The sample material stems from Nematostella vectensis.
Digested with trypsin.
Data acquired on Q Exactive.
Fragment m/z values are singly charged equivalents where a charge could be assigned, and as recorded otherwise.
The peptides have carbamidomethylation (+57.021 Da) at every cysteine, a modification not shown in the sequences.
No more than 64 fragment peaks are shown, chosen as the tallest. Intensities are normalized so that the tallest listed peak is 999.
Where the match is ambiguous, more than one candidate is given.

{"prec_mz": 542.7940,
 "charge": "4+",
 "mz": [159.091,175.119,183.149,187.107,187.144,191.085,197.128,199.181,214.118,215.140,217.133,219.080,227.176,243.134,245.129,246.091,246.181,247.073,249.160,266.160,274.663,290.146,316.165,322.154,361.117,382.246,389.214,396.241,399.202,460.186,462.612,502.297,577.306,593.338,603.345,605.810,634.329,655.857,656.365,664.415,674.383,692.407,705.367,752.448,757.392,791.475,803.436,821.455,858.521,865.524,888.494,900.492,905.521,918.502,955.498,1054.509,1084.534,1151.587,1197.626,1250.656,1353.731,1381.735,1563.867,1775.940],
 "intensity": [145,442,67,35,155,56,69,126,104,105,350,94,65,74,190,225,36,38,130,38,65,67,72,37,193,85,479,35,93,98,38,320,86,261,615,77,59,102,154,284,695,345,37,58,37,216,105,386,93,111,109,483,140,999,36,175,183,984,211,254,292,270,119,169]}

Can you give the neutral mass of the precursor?
Using (m/z − 1.00728) × 4, the mass is 2167.147 Da.

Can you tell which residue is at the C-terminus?
Arginine, written R.

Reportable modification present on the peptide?
Negative.

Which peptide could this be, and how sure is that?
#1 HKIDVVVNMDVPFATIVDR (99%)

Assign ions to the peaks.
175.119 (y(1)), 187.144 (internal-TI-CO), 197.128 (internal-VP), 214.118 (internal-VN), 215.140 (internal-TI), 217.133 (internal-PF-CO), 219.080 (internal-MD-CO), 245.129 (internal-PF), 246.091 (internal-NM), 247.073 (internal-MD), 266.160 (b(2)), 290.146 (y(2)), 316.165 (internal-PFA), 361.117 (internal-NMD), 389.214 (y(3)), 396.241 (b(7)++), 460.186 (internal-VNMD), 502.297 (y(4)), 593.338 (b(5)), 603.345 (y(5)), 664.415 (a(6)), 674.383 (y(6)), 692.407 (b(6)), 791.475 (b(7)), 803.436 (y(7)-H2O), 821.455 (y(7)), 888.494 (b(8)-NH3), 900.492 (y(8)-H2O), 905.521 (b(8)), 918.502 (y(8)), 1151.587 (b(10)), 1250.656 (b(11))

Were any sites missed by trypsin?
After K2; 1 in total.